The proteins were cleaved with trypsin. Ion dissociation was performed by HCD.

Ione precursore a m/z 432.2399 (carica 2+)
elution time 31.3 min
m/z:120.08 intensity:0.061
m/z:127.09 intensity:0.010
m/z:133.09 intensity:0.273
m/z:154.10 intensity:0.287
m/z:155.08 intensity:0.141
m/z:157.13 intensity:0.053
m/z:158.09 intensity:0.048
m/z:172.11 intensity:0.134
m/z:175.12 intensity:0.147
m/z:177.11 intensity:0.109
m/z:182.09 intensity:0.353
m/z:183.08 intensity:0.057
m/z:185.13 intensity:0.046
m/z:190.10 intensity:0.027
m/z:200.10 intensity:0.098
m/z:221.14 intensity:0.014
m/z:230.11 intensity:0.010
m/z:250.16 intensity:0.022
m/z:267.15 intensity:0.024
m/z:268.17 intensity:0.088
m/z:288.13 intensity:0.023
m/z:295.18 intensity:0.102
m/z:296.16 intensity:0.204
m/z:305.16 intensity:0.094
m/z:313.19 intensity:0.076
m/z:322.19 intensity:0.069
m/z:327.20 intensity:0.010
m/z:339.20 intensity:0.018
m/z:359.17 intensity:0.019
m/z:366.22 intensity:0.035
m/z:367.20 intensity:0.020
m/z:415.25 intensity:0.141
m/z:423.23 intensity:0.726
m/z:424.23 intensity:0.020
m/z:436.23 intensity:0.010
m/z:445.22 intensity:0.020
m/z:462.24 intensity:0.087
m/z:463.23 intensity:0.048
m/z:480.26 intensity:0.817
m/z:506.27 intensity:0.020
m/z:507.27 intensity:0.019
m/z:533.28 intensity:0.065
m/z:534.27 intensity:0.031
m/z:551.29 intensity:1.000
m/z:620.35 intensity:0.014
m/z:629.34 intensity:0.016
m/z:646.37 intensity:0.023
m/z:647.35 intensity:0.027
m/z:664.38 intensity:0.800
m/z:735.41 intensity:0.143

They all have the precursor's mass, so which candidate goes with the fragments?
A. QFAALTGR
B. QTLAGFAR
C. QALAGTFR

C (QALAGTFR). The number of matched b and y ions is 2 for A, 3 for B and 9 for C.

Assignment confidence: 0.99
Peak identities: {"immonium F": 120.08, "int. AL-CO": 157.13, "y1-NH3": 158.09, "a2": 172.11, "y1": 175.12, "b2-H2O": 182.09, "b2-NH3": 183.08, "int. AL": 185.13, "b2": 200.10, "int. AGT": 230.11, "y5-H2O 2+": 267.15, "b3-H2O": 295.18, "b3-NH3": 296.16, "y2-NH3": 305.16, "b3": 313.19, "y2": 322.19, "b4-H2O": 366.22, "b4-NH3": 367.20, "y3": 423.23, "y4-H2O": 462.24, "y4-NH3": 463.23, "y4": 480.26, "y5-H2O": 533.28, "y5-NH3": 534.27, "y5": 551.29, "y6-H2O": 646.37, "y6-NH3": 647.35, "y6": 664.38, "y7": 735.41}